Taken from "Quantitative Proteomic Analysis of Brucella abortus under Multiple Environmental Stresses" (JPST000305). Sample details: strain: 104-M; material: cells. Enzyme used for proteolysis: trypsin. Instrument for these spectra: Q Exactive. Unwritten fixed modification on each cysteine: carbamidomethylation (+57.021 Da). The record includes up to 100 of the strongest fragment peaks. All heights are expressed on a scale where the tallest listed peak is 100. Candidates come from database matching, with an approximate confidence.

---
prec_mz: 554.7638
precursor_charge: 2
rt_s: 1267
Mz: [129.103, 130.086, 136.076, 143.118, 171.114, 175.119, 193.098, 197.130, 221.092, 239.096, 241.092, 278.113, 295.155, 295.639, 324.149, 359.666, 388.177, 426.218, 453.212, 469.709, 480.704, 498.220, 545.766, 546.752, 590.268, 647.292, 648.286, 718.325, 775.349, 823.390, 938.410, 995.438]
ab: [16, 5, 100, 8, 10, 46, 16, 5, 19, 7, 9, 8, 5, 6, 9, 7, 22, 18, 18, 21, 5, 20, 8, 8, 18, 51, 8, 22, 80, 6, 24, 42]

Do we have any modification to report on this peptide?
None.

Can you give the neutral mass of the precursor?
Subtract 1.00728 from the m/z and multiply the result by 2: 1107.513 Da.

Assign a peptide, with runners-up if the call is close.
#1 LGYGAGHYDR: 0.99

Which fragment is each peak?
- immonium Y, 136.076
- a2, 143.118
- b2, 171.114
- y1, 175.119
- internal GY-CO, 193.098
- internal GY, 221.092
- internal GYG, 278.113
- y5^2+, 324.149
- y6^2+, 359.666
- y7^2+, 388.177
- y3, 453.212
- y8^2+, 469.709
- y9^2+, 498.220
- precursor-H2O^2+, 545.766
- y4, 590.268
- y5, 647.292
- y6, 718.325
- y7, 775.349
- y8, 938.410
- y9, 995.438

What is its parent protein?
5-formyltetrahydrofolate cyclo-ligase (BruAb1_1708, Q57BF7), residues 138 to 147.

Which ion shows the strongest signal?
m/z 136.076 is assigned as immonium Y, that is, the immonium ion of tyrosine.